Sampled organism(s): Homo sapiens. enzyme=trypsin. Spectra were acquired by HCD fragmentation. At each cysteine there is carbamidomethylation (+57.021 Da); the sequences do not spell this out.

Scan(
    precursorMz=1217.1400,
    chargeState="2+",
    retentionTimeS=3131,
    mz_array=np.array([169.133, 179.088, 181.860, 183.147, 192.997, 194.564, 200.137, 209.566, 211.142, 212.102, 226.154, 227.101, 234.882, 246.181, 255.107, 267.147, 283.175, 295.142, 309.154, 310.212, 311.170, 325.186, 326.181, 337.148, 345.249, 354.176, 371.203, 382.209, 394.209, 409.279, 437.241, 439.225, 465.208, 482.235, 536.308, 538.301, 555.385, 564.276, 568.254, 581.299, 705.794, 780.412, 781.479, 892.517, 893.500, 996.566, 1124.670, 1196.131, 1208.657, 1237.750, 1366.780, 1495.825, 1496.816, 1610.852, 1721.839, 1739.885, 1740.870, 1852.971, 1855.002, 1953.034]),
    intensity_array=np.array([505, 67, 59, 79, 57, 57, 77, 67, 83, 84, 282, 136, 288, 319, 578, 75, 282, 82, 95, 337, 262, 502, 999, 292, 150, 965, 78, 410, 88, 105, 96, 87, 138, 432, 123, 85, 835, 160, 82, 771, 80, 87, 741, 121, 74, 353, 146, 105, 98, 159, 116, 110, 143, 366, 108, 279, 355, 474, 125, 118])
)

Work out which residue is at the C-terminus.
Lysine, symbol K.

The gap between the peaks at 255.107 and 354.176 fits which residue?
Difference 99.069, in line with valine (V) (residue mass 99.068).

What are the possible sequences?
[+43.0058]-GGPVQVLEDEELKSQPEPLVVK
Confidence: strong

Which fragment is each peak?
[(246.181, "y2"), (345.249, "y3"), (555.385, "y5"), (781.479, "y7"), (996.566, "y9"), (1124.670, "y10"), (1237.750, "y11"), (1366.780, "y12"), (1495.825, "y13"), (1610.852, "y14"), (1739.885, "y15"), (1852.971, "y16"), (255.107, "b3"), (354.176, "b4"), (482.235, "b5"), (581.299, "b6"), (892.517, "y8-NH3"), (465.208, "b5-NH3"), (564.276, "b6-NH3"), (326.181, "a4"), (183.147, "int PL-CO"), (211.142, "int PL"), (227.101, "int PE"), (310.212, "int PLV"), (325.186, "int PVQ"), (382.209, "int GPVQ"), (409.279, "int PLVV"), (437.241, "int PEPL"), (536.308, "int PEPLV"), (1496.816, "y13 M+1")]

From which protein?
Methanethiol oxidase (SELENBP1, Q13228), residues 358 to 379.

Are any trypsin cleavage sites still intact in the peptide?
Uncut after K13; total 1.

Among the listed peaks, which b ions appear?
b3, b4, b5 and b6.